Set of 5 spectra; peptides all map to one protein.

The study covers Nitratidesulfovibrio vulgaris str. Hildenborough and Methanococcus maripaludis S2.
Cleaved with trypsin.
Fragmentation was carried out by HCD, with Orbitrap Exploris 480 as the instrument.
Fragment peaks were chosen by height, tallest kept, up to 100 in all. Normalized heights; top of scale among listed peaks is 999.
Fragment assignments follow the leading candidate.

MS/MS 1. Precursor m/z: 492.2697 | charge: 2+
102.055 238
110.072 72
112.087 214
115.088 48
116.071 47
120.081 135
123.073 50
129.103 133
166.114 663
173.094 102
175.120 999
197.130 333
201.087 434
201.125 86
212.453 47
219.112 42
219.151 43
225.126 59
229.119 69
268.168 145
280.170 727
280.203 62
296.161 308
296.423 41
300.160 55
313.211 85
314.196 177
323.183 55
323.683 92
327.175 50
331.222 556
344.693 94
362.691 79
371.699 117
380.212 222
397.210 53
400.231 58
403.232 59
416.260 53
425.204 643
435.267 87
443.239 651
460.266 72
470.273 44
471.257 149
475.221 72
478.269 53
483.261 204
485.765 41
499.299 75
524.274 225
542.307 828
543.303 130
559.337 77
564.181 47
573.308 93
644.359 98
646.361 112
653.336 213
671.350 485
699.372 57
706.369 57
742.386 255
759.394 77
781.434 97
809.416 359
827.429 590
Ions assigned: 175.12 -> y1+ +R; 331.22 -> y2+ +R; 460.27 -> y3+ +E; 559.34 -> y4+ +V; 280.17 -> y4++; 344.69 -> y5++ +E; 380.21 -> y6++ +A; 225.13 -> b2+ +[-17.0265]-QL; 296.16 -> b3+ +A; 425.20 -> b4+ +E; 524.27 -> b5+ +V; 809.42 -> b7+ +ER; 313.21 -> y2-H2O+; 314.20 -> y2-NH3+; 443.24 -> y3-NH3+; 542.31 -> y4-NH3+; 671.35 -> y5-NH3+; 742.39 -> y6-NH3+; 371.70 -> y6-NH3++; 197.13 -> a2+; 268.17 -> a3+; 397.21 -> a4+; 483.26 -> p-H2O++; 173.09 -> int(AE-CO); 201.09 -> int(AE); 201.13 -> int(EV-CO); 229.12 -> int(EV); 102.06 -> imm E; 112.09 -> imm R-NH3
Interpretation: [-17.0265]-QLAEVERR (confidence 0.99)

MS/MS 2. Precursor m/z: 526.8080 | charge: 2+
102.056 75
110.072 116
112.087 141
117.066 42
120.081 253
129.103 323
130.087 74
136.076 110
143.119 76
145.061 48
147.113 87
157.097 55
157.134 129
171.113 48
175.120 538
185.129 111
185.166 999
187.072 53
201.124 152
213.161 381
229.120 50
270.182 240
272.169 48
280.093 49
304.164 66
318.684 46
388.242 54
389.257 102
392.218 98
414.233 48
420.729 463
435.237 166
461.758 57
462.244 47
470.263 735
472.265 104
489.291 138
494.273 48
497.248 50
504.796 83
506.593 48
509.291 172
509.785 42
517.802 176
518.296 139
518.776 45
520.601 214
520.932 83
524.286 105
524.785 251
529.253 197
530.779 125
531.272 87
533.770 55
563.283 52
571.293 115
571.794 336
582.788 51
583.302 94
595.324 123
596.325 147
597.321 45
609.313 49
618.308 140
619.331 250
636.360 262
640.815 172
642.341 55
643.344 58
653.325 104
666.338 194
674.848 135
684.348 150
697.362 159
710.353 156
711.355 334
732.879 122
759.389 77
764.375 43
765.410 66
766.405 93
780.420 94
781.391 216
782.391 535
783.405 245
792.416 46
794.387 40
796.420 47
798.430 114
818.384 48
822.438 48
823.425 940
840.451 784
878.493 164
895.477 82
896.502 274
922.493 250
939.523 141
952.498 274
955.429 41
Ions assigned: 175.12 -> y1+ +R; 388.24 -> y3+ +GR; 489.29 -> y4+ +T; 636.36 -> y5+ +F; 318.68 -> y5++; 392.22 -> y6++ +F; 840.45 -> y7+ +G; 420.73 -> y7++; 939.52 -> y8+ +V; 470.26 -> y8++; 213.16 -> b2+ +IV; 270.18 -> b3+ +G; 878.49 -> b8+; 472.27 -> y4-NH3+; 619.33 -> y5-NH3+; 766.41 -> y6-NH3+; 822.44 -> y7-H2O+; 823.43 -> y7-NH3+; 922.49 -> y8-NH3+; 185.17 -> a2+; 517.80 -> p-H2O++; 518.30 -> p-NH3++; 129.10 -> int(VG-CO); 157.10 -> int(VG); 304.16 -> int(VGF); 112.09 -> imm R-NH3; 120.08 -> imm F
Interpretation: IVGFFTGRR (confidence 0.99)

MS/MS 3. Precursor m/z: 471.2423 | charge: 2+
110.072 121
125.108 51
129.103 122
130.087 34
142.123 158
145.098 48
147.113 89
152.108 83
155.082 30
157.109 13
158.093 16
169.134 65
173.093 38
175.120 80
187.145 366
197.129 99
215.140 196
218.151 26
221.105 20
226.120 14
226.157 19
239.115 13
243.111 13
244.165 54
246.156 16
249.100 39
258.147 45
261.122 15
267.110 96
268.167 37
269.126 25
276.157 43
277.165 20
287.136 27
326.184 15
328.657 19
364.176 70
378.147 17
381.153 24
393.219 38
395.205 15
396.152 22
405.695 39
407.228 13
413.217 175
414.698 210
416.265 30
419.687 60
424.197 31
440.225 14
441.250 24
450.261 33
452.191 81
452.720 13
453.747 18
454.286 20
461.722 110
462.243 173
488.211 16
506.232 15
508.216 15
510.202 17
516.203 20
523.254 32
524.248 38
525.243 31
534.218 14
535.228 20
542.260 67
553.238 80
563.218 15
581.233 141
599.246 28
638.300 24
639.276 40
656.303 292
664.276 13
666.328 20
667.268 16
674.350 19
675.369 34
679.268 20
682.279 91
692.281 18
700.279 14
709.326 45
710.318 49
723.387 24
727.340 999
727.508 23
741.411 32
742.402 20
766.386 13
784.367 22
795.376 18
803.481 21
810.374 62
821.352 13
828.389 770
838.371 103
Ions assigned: 147.11 -> y1+ +K; 276.16 -> y2+ +E; 413.22 -> y3+ +H; 542.26 -> y4+ +E; 656.30 -> y5+ +N; 328.66 -> y5++; 727.34 -> y6+ +A; 364.18 -> y6++; 828.39 -> y7+ +T; 414.70 -> y7++; 215.14 -> b2+ +LT; 666.33 -> b6+; 129.10 -> y1-H2O+; 130.09 -> y1-NH3+; 258.15 -> y2-H2O+; 395.21 -> y3-H2O+; 524.25 -> y4-H2O+; 639.28 -> y5-NH3+; 709.33 -> y6-H2O+; 710.32 -> y6-NH3+; 810.37 -> y7-H2O+; 405.70 -> y7-H2O++; 197.13 -> b2-H2O+; 268.17 -> b3-H2O+; 187.15 -> a2+; 145.10 -> int(TA-CO); 155.08 -> int(TA-H2O); 173.09 -> int(TA); 239.12 -> int(EH-CO); 249.10 -> int(EH-H2O); 267.11 -> int(EH); 269.13 -> int(TAN-H2O); 287.14 -> int(TAN); 381.15 -> int(NEH); 396.15 -> int(EHE); 452.19 -> int(ANEH); 110.07 -> imm H
Interpretation: LTANEHEK (confidence 0.99)

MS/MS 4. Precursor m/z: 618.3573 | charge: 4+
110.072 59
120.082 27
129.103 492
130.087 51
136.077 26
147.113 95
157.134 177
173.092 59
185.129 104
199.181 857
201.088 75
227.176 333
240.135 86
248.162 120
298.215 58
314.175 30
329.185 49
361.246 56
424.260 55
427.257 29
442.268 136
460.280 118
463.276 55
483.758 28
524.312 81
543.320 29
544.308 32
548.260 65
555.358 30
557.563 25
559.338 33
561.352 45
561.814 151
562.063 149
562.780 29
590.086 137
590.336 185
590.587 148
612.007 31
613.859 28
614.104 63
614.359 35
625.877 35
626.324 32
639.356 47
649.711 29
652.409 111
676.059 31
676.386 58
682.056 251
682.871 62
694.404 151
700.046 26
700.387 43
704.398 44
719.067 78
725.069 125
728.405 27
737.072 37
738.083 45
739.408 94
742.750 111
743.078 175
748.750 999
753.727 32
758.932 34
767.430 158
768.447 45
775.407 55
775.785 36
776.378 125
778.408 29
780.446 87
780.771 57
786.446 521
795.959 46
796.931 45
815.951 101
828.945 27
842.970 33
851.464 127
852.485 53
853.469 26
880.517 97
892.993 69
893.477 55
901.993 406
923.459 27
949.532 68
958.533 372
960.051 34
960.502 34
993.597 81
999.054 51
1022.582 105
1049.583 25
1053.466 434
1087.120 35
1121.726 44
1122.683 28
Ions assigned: 147.11 -> y1+ +K; 248.16 -> y2+ +T; 361.25 -> y3+ +L; 524.31 -> y4+ +Y; 652.41 -> y5+ +K; 767.43 -> y6+ +D; 880.52 -> y7+ +I; 993.60 -> y8+ +L; 561.35 -> y9++ +K; 625.88 -> y10++ +E; 694.40 -> y11++ +H; 463.28 -> y11+++; 758.93 -> y12++ +E; 815.95 -> y13++ +N; 544.31 -> y13+++; 851.46 -> y14++ +A; 901.99 -> y15++ +T; 958.53 -> y16++ +L; 639.36 -> y16+++; 1022.58 -> y17++ +K; 682.06 -> y17+++; 725.07 -> y18+++ +E; 748.75 -> y19+++ +A; 561.81 -> y19++++; 786.45 -> y20+++ +L; 590.09 -> y20++++; 227.18 -> b2+ +LL; 298.22 -> b3+ +A; 427.26 -> b4+ +E; 555.36 -> b5+ +K; 739.41 -> b13++; 795.96 -> b14++ +L; 852.49 -> b15++ +I; 649.71 -> b17+++ +DK; 129.10 -> y1-H2O+; 130.09 -> y1-NH3+; 892.99 -> y15-H2O++; 893.48 -> y15-NH3++; 949.53 -> y16-H2O++; 199.18 -> a2+; 613.86 -> p-H2O++++; 614.10 -> p-NH3++++; 157.13 -> int(LA-CO); 173.09 -> int(TA); 185.13 -> int(LA); 201.09 -> int(AE); 314.18 -> int(LAE); 329.19 -> int(AEK); 442.27 -> int(LAEK); 110.07 -> imm H; 136.08 -> imm Y; 562.06 -> y19++++ 13C; 590.34 -> y20++++ 13C; 590.59 -> y20++++ 13C2; 614.36 -> p-NH3++++ 13C
Interpretation: LLAEKLTANEHEKLIDKYLTK (confidence 0.99)

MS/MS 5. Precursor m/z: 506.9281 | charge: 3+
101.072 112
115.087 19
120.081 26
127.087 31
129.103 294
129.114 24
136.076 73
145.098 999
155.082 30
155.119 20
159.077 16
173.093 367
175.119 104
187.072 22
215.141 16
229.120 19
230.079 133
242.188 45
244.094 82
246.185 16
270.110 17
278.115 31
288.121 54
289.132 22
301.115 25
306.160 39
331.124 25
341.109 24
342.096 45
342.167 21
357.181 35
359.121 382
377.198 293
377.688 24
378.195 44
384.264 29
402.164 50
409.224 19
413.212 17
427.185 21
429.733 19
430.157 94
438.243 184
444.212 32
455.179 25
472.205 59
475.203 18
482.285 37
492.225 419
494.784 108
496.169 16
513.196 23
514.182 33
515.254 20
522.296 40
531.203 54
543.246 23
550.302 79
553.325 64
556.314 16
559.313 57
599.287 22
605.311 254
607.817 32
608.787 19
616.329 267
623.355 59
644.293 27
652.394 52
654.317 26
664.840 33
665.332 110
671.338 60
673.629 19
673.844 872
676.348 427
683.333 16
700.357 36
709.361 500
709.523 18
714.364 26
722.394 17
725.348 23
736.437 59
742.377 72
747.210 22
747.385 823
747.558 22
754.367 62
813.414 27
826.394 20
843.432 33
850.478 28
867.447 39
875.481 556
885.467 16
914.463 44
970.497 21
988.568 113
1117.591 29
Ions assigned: 175.12 -> y1+ +R; 306.16 -> y2+ +M; 377.20 -> y3+ +A; 492.23 -> y4+ +D; 605.31 -> y5+ +I; 676.35 -> y6+ +A; 747.39 -> y7+ +A; 875.48 -> y8+ +K; 438.24 -> y8++; 988.57 -> y9+ +I; 494.78 -> y9++; 559.31 -> y10++ +E; 616.33 -> y11++ +N; 673.84 -> y12++ +D; 709.36 -> y13++ +A; 173.09 -> b2+ +TA; 288.12 -> b3+ +D; 402.16 -> b4+ +N; 531.20 -> b5+ +E; 644.29 -> b6+ +I; 843.43 -> b8+ +KA; 914.46 -> b9+ +A; 289.13 -> y2-NH3+; 475.20 -> y4-NH3+; 429.73 -> y8-NH3++; 550.30 -> y10-H2O++; 607.82 -> y11-NH3++; 664.84 -> y12-H2O++; 665.33 -> y12-NH3++; 700.36 -> y13-H2O++; 155.08 -> b2-H2O+; 270.11 -> b3-H2O+; 513.20 -> b5-H2O+; 514.18 -> b5-NH3+; 377.69 -> b7-H2O++; 826.39 -> b8-NH3+; 413.21 -> b8-H2O++; 145.10 -> a2+; 159.08 -> int(AD-CO); 187.07 -> int(AD); 229.12 -> int(ID); 230.08 -> int(DN); 242.19 -> int(IK); 244.09 -> int(NE); 301.12 -> int(ADN); 341.11 -> int(DNE-H2O); 357.18 -> int(NEI); 359.12 -> int(DNE); 384.26 -> int(IKAA); 430.16 -> int(ADNE); 472.21 -> int(DNEI); 129.11 -> imm R
Interpretation: TADNEIKAAIDAMR (confidence 0.99)
Likely co-fragmented peptide: YNLTISFR [z=2] - 278.12 -> b2+; 409.22 -> y3+; 623.36 -> y5+; 736.44 -> y6+; 850.48 -> y7+

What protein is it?
ATP synthase subunit b (atpF, Q72E00, Nitratidesulfovibrio vulgaris).

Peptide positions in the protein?
IVGFFTGRR (46-54), QLAEVERR (74-81), TADNEIKAAIDAMR (125-138), LLAEKLTANEHEKLIDKYLTK (152-172), LTANEHEK (157-164).

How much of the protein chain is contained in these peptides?
The coverage comes to 52 of 176 residues, or 30%.